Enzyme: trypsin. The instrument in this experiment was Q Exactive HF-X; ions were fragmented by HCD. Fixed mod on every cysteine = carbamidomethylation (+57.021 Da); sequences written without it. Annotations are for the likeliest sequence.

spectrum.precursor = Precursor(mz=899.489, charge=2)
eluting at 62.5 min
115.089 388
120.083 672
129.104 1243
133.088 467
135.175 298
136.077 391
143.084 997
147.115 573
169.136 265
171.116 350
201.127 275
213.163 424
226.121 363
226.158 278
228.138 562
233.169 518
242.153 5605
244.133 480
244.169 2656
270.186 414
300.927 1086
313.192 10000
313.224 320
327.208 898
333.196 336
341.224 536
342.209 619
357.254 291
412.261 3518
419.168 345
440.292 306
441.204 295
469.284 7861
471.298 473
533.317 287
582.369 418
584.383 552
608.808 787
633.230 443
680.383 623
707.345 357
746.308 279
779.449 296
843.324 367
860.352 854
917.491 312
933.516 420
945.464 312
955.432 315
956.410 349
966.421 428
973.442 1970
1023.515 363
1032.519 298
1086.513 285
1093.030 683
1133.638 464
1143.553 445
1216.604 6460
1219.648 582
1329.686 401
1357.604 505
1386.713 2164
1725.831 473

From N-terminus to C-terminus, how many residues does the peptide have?
17 residues long.

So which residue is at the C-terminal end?
Lysine (K).

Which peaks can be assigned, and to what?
[(147.115, "y1"), (244.169, "y2"), (357.254, "y3"), (471.298, "y4"), (584.383, "y5"), (917.491, "y8"), (1032.519, "y9"), (1216.604, "y11"), (608.808, "y11^2"), (1329.686, "y12"), (1386.713, "y13"), (143.084, "b1"), (242.153, "b2"), (313.192, "b3"), (412.261, "b4"), (469.284, "b5"), (582.369, "b6"), (129.104, "y1-18"), (226.158, "y2-18"), (115.089, "a1"), (171.116, "int VA"), (228.138, "int LN"), (270.186, "int VAV"), (327.208, "int VAVG"), (341.224, "int LNI"), (633.230, "int PSDSMD")]

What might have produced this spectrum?
[Carbamyl]-VVAVGLPSDSMDLNIPK - 0.90

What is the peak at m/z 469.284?
At m/z 469.284: b5, corresponding to the first 5 residues (VVAVG), charge 1+.

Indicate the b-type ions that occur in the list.
b1, b2, b3, b4, b5 and b6.